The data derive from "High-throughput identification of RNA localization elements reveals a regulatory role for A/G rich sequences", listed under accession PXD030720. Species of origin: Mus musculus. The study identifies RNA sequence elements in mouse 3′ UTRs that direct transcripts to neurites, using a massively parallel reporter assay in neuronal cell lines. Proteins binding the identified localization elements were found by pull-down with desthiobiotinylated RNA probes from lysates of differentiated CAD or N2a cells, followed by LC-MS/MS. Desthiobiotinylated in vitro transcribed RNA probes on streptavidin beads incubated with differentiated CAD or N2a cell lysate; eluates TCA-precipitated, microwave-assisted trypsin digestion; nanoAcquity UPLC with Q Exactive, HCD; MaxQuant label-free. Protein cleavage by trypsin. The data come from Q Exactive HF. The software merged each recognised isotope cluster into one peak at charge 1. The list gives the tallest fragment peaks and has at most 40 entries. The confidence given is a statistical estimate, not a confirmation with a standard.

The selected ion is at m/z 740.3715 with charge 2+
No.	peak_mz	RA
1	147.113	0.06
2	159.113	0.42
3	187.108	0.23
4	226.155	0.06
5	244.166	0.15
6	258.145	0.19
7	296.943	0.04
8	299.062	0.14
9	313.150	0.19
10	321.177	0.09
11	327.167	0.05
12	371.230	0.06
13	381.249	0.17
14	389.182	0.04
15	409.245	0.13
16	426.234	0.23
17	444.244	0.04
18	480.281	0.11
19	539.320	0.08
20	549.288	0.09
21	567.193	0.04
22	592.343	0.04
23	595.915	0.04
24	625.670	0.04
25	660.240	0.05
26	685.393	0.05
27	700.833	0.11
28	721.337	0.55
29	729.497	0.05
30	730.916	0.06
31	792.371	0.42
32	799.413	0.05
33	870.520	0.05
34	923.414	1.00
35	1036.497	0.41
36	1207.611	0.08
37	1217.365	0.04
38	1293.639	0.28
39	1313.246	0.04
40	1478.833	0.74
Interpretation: SVSGLLMAGDEVSSK
Assignment confidence: almost certain
Formula: C61H106N16O24S
Intensity explained: 65%
Bond coverage: 8 of 14
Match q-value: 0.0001
Source protein: Neugrin (Ngrn, Q99KS2)
Location: 168-182
Organism: Mus musculus
Identified fragments: {"147.113": "y1", "159.113": "a2", "187.108": "b2", "258.145": "int SGL", "313.150": "b4-H2O", "321.177": "y3", "371.230": "int SGLL", "426.234": "b5-H2O", "444.244": "b5", "539.320": "b6-H2O", "549.288": "y5", "721.337": "y7", "792.371": "y8", "923.414": "y9", "1036.497": "y10", "1293.639": "y13"}